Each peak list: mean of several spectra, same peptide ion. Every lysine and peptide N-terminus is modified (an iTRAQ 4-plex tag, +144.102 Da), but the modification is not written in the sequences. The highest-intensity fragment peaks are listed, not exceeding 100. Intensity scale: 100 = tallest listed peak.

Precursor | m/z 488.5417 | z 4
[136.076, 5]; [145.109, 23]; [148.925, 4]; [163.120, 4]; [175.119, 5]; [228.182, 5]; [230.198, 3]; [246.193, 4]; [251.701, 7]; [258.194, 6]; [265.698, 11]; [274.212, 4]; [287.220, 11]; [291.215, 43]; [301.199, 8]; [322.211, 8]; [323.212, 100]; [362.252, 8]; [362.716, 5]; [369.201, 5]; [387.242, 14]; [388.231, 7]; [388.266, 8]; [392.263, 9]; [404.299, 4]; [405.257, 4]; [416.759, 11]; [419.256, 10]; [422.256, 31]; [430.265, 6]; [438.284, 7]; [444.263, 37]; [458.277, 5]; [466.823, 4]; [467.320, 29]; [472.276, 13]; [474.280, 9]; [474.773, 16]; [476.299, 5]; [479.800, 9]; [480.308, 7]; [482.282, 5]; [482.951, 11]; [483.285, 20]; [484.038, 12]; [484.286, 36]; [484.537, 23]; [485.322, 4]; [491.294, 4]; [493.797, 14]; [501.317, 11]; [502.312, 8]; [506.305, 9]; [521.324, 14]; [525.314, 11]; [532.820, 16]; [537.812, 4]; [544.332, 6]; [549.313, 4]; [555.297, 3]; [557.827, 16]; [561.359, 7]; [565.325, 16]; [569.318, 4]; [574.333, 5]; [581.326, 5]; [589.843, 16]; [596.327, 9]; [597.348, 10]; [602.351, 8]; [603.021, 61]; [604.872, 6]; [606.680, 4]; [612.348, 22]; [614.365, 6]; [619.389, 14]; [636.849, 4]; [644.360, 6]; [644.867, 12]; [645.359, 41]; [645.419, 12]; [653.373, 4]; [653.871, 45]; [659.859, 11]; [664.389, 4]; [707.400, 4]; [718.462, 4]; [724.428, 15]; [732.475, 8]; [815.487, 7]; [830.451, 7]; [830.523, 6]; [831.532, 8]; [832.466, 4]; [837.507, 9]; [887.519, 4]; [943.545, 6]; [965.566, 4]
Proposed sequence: LKDQNVQIYNKR (near certain)
Mods: only the fixed ones | Chemical formula: C78[13C]9H147N24[15N]3O23
Peaks accounted for: 136.076 = Y immonium, 145.109 = cleaved tag, 175.119 = y1, 230.198 = a1, 258.194 = b1, 265.698 = b2^2, 323.212 = b3^2, 362.716 = y4^2, 387.242 = b4^2, 388.231 = int KD, 419.256 = y5^2, 444.263 = b5^2, 474.773 = y6-NH3^2, 483.285 = y6^2, 484.038 = precursor-H2O^4, 484.286 = precursor-NH3^4, 484.537 = precursor-NH3^4 isotope, 493.797 = b6^2, 532.820 = y7^2, 544.332 = y3-NH3, 549.313 = b7-NH3^2, 557.827 = b7^2, 561.359 = y3, 565.325 = y11^3, 581.326 = y8-NH3^2, 589.843 = y8^2, 614.365 = b8^2, 645.359 = y9-NH3^2, 645.419 = b3, 653.871 = y9^2, 707.400 = y4-NH3, 724.428 = y4, 837.507 = y5, 887.519 = b5, 965.566 = y6

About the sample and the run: The material is from Plasmodium falciparum. Fragmentation technique: HCD.